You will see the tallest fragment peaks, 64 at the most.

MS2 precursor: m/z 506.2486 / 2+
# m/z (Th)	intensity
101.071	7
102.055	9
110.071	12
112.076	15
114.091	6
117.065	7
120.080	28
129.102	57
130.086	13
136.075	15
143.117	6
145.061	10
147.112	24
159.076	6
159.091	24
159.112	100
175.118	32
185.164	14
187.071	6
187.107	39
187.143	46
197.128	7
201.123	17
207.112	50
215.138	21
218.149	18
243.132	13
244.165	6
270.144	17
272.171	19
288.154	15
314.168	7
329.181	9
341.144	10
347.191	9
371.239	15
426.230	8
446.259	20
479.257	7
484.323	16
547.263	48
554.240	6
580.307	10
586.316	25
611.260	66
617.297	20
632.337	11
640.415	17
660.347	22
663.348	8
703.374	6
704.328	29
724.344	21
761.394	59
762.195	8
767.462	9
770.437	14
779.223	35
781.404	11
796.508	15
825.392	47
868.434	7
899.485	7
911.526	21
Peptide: SVTLGMM(+15.99)TR - 55% / SVTLGM(+15.99)MTR - 40%
The peaks do not settle the modification site.
Species: Vibrio cholerae; Observed mass: 1010.483 Da
Fragment assignments, taking the likeliest candidate: 159.112 (a2) | 175.118 (y1) | 187.107 (b2) | 270.144 (b3-H2O) | 288.154 (b3) | 547.263 (y5-CH4SO) | 554.240 (y4) | 611.260 (y5) | 660.347 (y6-CH4SO) | 724.344 (y6) | 761.394 (y7-CH4SO) | 825.392 (y7)

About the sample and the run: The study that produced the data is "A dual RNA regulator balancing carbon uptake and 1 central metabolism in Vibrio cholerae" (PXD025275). The sample was taken from Vibrio cholerae O1 biovar El Tor str. N16961. Recorded for this sample: material: cell lysate immunoprecipitate; genotype: wild type with SPA-tagged vcdP over-expression plasmid; treatment: anti-FLAG pull-down; medium: LB; time: mid-log phase. The peptides come from proteins digested with trypsin. How were the spectra acquired? On Q Exactive Plus, using HCD.